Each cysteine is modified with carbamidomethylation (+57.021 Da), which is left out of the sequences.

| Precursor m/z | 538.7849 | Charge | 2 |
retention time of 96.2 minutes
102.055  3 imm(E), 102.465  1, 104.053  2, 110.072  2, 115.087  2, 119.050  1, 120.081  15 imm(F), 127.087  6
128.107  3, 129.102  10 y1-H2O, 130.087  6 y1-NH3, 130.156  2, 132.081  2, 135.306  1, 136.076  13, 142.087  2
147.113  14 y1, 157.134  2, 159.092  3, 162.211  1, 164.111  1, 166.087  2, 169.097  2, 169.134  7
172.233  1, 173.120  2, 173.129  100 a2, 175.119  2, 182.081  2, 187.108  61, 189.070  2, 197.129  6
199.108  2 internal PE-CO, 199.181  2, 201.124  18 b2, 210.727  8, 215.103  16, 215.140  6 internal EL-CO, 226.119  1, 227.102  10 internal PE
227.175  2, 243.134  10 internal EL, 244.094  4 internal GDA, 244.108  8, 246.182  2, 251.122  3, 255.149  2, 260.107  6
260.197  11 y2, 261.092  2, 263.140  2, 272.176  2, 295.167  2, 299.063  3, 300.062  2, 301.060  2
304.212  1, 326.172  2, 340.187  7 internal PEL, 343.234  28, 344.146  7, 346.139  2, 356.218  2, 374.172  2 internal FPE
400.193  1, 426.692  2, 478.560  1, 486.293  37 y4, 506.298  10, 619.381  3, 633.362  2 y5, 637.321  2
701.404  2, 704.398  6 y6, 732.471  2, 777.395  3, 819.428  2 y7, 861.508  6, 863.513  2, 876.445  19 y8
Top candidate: SLGDAFPELK
Confidence in the match: 99%
Other contenders: -
PTMs: none | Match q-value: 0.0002 | Measured neutral mass: 1075.555 Da | Order not fixed by the main ion series: S1-L2, P7-E8

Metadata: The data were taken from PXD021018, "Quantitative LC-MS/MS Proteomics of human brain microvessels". In terms of species, the sample is from Homo sapiens. The peptides come from proteins digested with trypsin. Note that the data were acquired on Q Exactive HF with HCD fragmentation.